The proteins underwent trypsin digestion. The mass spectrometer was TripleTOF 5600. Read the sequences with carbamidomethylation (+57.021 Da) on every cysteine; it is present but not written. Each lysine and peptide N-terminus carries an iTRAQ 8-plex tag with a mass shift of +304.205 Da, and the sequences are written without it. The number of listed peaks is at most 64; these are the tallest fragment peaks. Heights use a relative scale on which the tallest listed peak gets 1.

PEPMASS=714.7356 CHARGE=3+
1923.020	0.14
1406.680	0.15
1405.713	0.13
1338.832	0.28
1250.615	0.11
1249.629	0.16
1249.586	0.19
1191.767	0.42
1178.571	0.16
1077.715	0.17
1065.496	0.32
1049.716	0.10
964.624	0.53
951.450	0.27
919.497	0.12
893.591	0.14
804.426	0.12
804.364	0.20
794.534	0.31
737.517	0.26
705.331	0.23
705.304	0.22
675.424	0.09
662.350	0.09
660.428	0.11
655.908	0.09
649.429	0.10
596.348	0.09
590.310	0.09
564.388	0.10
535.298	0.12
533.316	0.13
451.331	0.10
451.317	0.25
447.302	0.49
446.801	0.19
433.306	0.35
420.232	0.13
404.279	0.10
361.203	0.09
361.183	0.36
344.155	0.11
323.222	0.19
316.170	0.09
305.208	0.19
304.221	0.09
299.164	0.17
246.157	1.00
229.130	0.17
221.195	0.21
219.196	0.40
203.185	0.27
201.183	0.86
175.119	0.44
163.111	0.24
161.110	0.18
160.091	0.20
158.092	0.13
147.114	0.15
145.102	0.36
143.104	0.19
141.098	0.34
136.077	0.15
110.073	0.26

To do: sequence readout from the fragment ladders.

Precursor (3+) at m/z 714.7356: neutral mass 2141.185 Da.

Series: y; read from: C-terminus; start: water plus a proton (19.018):
y1 175.119: +156.101 = R
y2 246.157: +71.038 = A
y3 361.183: +115.026 = D
y? 705.304: +344.121 = a gap of unknown composition
y? 951.450: +246.146 = perhaps F + V (order unknown)
y? 1065.496: +114.046 = N
y? 1178.571: +113.075 = L/I
y? 1405.713: +227.142 = perhaps A + R, or L/I + N, or Q + V (order unknown)
Remaining mass between the last y ion and MH+: 736.48 = K(+304.21) with the terminal +304.21

The b ladder begins at 1.007 (a proton) and is read from the N-terminus:
b1 737.517: +736.510 = K(+304.21) with the terminal +304.21
b2 794.534: +57.017 = G
b3 893.591: +99.057 = V
b4 964.624: +71.033 = A
b5 1077.715: +113.091 = L/I
b6 1191.767: +114.052 = N
b7 1338.832: +147.065 = F

b 1338.832 plus y 705.304 differs from the neutral mass plus two protons by 99.06 = V

The steps fix KGVALNFV[344.121 Da]DAR, where a mass stands for residues that they leave open. L stands for leucine or isoleucine, which have the same mass.

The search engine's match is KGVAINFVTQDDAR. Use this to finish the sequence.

344.121: TQD, 344.133 by calculation
The peptide's calculated mass is 2141.205 Da.

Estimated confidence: almost certain
Explained peaks: 246.16 y2; 964.62 b4; 447.30 b3 2+; 175.12 y1; 1191.77 b6; 361.18 y3; 1065.50 y9; 794.53 b2; 1338.83 b7; 951.45 y8; 737.52 b1; 705.30 y6; 229.13 y2-NH3; 1077.72 b5; 1178.57 y10; 1249.63 y11; 893.59 b3; 158.09 y1-NH3; 1405.71 y13; 344.16 y3-NH3